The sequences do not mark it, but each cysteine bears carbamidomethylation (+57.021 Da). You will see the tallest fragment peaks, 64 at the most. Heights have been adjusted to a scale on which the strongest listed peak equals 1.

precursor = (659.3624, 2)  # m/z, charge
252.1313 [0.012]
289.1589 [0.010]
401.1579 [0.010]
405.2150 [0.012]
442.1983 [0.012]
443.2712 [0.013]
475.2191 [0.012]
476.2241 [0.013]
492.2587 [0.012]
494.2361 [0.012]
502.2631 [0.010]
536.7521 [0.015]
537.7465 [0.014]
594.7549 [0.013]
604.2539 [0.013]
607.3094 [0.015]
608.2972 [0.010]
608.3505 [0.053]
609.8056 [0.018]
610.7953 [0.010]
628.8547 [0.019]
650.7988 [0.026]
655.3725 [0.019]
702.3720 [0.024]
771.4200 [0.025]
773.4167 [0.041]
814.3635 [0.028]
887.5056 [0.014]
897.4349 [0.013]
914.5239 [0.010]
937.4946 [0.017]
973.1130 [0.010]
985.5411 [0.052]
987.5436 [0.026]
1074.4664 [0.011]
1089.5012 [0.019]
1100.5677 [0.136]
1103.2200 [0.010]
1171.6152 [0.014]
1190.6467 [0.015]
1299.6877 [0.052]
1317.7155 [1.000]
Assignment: (-17.03)-QRLQVYLTDAK 99%
Mods: cyclisation to pyroglutamate on the N-terminus; Chemical formula: C59H96N16O18; Explained intensity: 70%; Backbone bonds with an ion: 6 of 10; Source protein: Putative porin (SAMN05444388_11364, A0A1M5UA42); Residues: 239-249; Organism: Flavobacterium johnsoniae; Neutral mass: 1316.710 Da
Fragment annotation: 937.4946 y8; 608.3505 b5; 771.4200 b6; 985.5411 b8; 1100.5677 b9; 1171.6152 b10; 492.2587 b4-NH3; 1317.7155 precursor

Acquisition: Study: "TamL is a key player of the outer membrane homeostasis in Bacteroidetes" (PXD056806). The sample analysed here came from Flavobacterium johnsoniae. Experimental condition: medium: CYE medium. The digest was prepared with trypsin. The instrument in this experiment was timsTOF Pro.